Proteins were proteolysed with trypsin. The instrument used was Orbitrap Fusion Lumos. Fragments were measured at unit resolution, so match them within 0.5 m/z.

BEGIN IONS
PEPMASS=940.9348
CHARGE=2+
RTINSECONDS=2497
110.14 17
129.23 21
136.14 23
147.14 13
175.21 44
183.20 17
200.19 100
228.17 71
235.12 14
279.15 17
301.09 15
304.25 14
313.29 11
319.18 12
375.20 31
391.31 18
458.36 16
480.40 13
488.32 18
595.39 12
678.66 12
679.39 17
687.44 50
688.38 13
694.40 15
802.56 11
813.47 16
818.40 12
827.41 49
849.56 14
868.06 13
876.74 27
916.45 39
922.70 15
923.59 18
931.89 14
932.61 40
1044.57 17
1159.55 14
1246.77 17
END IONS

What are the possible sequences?
1) NLYDESDKNDAQIAER [99%]

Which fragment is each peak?
a2 at 200.19; b2 at 228.17; y6 at 687.44; y14^2+ at 827.41; y1 at 175.21; y8 at 916.45; y3 at 375.20; imm. Y at 136.14; y4 at 488.32; b3 at 391.31; y11 at 1246.77; y9 at 1044.57; y12-18^2+ at 679.39; a6 at 694.40; parent-18^2+ at 931.89; y10 at 1159.55; y2 at 304.25; y6 M+1 at 688.38; y14-18^2+ at 818.40; y7 at 802.56